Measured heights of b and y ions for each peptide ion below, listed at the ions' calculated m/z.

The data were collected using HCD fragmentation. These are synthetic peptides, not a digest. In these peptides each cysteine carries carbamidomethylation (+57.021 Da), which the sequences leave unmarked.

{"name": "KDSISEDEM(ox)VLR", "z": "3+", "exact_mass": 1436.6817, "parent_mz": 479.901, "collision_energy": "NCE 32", "peaks": {"175.119": [529, "y1"], "194.139": [20, "y3^2"], "244.129": [310, "b2"], "266.142": [20, "b5^2"], "267.657": [60, "y4^2"], "288.203": [719, "y2"], "331.161": [170, "b3"], "387.271": [999, "y3"], "389.692": [20, "y6^2"], "444.245": [260, "b4"], "452.698": [10, "b8^2"], "531.277": [130, "b5"], "534.307": [430, "y4"], "660.320": [120, "b6"], "663.349": [130, "y5"], "775.347": [260, "b7"], "778.376": [160, "y6"], "904.389": [100, "b8"], "907.419": [20, "y7"], "994.451": [10, "y8"], "1051.425": [20, "b9"]}}

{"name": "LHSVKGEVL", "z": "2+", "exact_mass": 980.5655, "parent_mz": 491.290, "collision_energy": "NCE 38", "peaks": {"132.102": [430, "y1"], "231.170": [140, "y2"], "251.150": [999, "b2"], "338.182": [190, "b3"], "376.208": [60, "b7^2"], "425.743": [180, "b8^2"], "434.748": [230, "y8^2"], "437.251": [70, "b4"], "545.329": [250, "y5"], "565.346": [30, "b5"], "622.367": [30, "b6"], "644.398": [50, "y6"], "731.430": [170, "y7"], "751.410": [160, "b7"], "850.478": [50, "b8"]}}

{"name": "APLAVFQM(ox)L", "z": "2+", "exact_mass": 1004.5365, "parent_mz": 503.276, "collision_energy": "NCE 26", "peaks": {"132.102": [709, "y1"], "169.097": [340, "b2"], "279.137": [799, "y2"], "282.181": [400, "b3"], "353.218": [500, "b4"], "452.287": [679, "b5"], "554.264": [410, "y4"], "599.355": [490, "b6"], "727.414": [999, "b7"], "874.449": [490, "b8"]}}

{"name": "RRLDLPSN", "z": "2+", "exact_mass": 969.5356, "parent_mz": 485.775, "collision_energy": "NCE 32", "peaks": {"133.061": [120, "y1"], "220.093": [90, "y2"], "271.164": [999, "b4^2"], "313.210": [50, "b2"], "317.146": [380, "y3"], "327.706": [150, "b5^2"], "376.232": [110, "b6^2"], "419.748": [150, "b7^2"], "426.294": [30, "b3"], "430.230": [290, "y4"], "541.320": [460, "b4"], "654.405": [80, "b5"]}}

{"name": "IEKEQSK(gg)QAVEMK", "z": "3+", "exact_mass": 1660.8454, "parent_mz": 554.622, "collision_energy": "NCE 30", "peaks": {"147.113": [190, "y1"], "243.134": [230, "b2"], "278.153": [350, "y2"], "353.184": [30, "y6^2"], "407.196": [160, "y3"], "474.253": [70, "y7^2"], "479.254": [80, "b7^2"], "500.271": [60, "b4"], "506.264": [190, "y4"], "517.769": [50, "y8^2"], "543.283": [80, "b8^2"], "577.301": [320, "y5"], "578.801": [50, "b9^2"], "628.330": [110, "b5"], "646.319": [40, "y10^2"], "692.857": [60, "b11^2"], "705.360": [290, "y6"], "710.367": [929, "y11^2"], "715.362": [80, "b6"], "758.377": [30, "b12^2"], "774.888": [999, "y12^2"], "947.498": [30, "y7"], "957.500": [40, "b7"], "1034.530": [70, "y8"], "1291.631": [40, "y10"]}}

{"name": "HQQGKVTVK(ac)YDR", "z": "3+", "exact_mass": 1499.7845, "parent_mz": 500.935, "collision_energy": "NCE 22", "peaks": {"175.119": [340, "y1"], "266.125": [470, "b2"], "290.146": [110, "y2"], "339.688": [490, "b6^2"], "390.212": [260, "b7^2"], "412.219": [250, "y6^2"], "439.746": [380, "b8^2"], "453.209": [390, "y3"], "461.753": [370, "y7^2"], "524.799": [250, "b9^2"], "554.311": [120, "y9^2"], "579.300": [270, "b5"], "618.341": [999, "y10^2"], "623.315": [579, "y4"], "663.844": [509, "b11^2"], "678.368": [90, "b6"], "682.370": [989, "y11^2"], "722.383": [400, "y5"], "823.431": [549, "y6"], "922.499": [220, "y7"]}}

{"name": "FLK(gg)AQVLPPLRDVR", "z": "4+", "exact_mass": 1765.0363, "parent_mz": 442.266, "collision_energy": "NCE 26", "peaks": {"175.119": [10, "y1"], "252.152": [10, "b3^2"], "261.160": [70, "b2"], "274.187": [350, "y2"], "284.840": [60, "y7^3"], "287.671": [10, "b4^2"], "322.535": [10, "y8^3"], "351.700": [30, "b5^2"], "378.230": [60, "y6^2"], "401.235": [20, "b6^2"], "426.756": [999, "y7^2"], "483.298": [280, "y8^2"], "502.635": [90, "y12^3"], "503.298": [50, "b3"], "532.832": [250, "y9^2"], "540.330": [30, "y13^3"], "574.335": [30, "b4"], "596.862": [50, "y10^2"], "632.380": [40, "y11^2"], "702.393": [100, "b5"], "801.462": [160, "b6"]}}

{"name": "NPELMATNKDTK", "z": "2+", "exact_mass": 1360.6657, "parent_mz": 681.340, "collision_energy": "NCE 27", "peaks": {"147.113": [150, "y1"], "212.103": [420, "b2"], "248.160": [819, "y2"], "341.146": [480, "b3"], "363.187": [130, "y3"], "454.230": [430, "b4"], "454.729": [20, "y8^2"], "491.282": [50, "y4"], "511.271": [60, "y9^2"], "557.763": [40, "b10^2"], "575.792": [210, "y10^2"], "585.270": [140, "b5"], "605.325": [110, "y5"], "608.287": [60, "b11^2"], "624.319": [999, "y11^2"], "656.307": [110, "b6"], "706.373": [310, "y6"], "757.355": [50, "b7"], "777.410": [649, "y7"], "908.451": [949, "y8"], "999.493": [30, "b9"], "1021.535": [619, "y9"], "1114.520": [619, "b10"], "1150.577": [210, "y10"], "1215.567": [100, "b11"]}}

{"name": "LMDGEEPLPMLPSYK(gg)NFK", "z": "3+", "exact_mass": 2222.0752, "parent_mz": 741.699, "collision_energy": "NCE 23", "peaks": {"147.113": [40, "y1"], "245.132": [210, "b2"], "360.159": [100, "b3"], "408.224": [40, "y3"], "417.180": [20, "b4"], "499.259": [639, "y7^2"], "546.223": [50, "b5"], "555.801": [90, "y8^2"], "669.847": [480, "y10^2"], "675.265": [170, "b6"], "726.389": [20, "y11^2"], "772.318": [60, "b7"], "774.916": [370, "y12^2"], "813.425": [30, "y5"], "839.437": [180, "y13^2"], "885.402": [280, "b8"], "900.457": [70, "y6"], "903.958": [30, "y14^2"], "932.469": [150, "y15^2"], "982.455": [110, "b9"], "989.983": [779, "y16^2"], "997.510": [999, "y7"], "1055.503": [110, "y17^2"], "1110.594": [60, "y8"], "1113.495": [350, "b10"], "1226.580": [130, "b11"], "1338.688": [170, "y10"]}}

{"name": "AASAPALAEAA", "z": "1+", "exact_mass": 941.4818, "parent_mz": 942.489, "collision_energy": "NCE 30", "peaks": {"230.114": [100, "b3"], "301.151": [180, "b4"], "398.203": [130, "b5"], "469.241": [290, "b6"], "582.325": [370, "b7"], "642.346": [999, "y7"], "653.362": [130, "b8"], "782.404": [220, "b9"]}}

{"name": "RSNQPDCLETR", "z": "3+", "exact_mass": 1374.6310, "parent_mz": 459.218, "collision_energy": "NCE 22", "peaks": {"175.119": [30, "y1"], "243.625": [90, "b4^2"], "244.140": [30, "b2"], "259.650": [40, "y4^2"], "276.167": [170, "y2"], "292.151": [10, "b5^2"], "339.666": [100, "y5^2"], "349.664": [80, "b6^2"], "358.183": [220, "b3"], "405.209": [539, "y3"], "429.680": [70, "b7^2"], "445.705": [689, "y7^2"], "486.242": [999, "b4"], "518.293": [370, "y4"], "550.743": [10, "b9^2"], "678.324": [450, "y5"], "698.322": [130, "b6"], "793.351": [140, "y6"], "858.352": [70, "b7"], "890.404": [240, "y7"]}}